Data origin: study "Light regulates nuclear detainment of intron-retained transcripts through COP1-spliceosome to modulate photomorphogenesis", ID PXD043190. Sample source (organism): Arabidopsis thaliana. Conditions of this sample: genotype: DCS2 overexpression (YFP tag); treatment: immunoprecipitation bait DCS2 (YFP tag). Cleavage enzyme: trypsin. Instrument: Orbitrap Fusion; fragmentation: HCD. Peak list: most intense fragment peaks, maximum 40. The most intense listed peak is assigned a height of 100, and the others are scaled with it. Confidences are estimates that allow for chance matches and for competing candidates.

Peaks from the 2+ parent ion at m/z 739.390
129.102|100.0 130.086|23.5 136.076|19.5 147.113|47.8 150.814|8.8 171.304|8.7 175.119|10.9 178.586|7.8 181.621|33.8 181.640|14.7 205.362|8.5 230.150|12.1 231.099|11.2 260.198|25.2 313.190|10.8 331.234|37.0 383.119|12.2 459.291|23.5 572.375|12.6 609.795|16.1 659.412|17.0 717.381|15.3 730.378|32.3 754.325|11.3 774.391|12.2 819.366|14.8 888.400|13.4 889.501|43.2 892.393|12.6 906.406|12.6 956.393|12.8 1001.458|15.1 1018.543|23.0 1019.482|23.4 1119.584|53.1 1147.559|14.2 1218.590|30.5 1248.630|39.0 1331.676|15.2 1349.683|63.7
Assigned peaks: y1 (147.113), y2 (260.198), y3 (331.234), y4 (459.291), y5 (572.375), y6 (659.412), y8 (889.501), y9 (1018.543), y10 (1119.584), y11 (1248.630), y12 (1349.683), b2 (230.150), b7 (819.366), b8 (906.406), b9 (1019.482), b10 (1147.559), b11 (1218.590), b11(2+) (609.795), b12 (1331.676), y1-H2O (129.102), y1-NH3 (130.086), b8-H2O (888.400), precursor-H2O(2+) (730.378), internal TE (231.099), internal LQA (313.190)
Leading candidate: KTETETESLQALK (confidence 99%)
PTMs: none
Molecular formula: C62H108N16O25
Bonds covered: 11 of 12
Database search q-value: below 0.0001
Precursor neutral mass: 1476.765 Da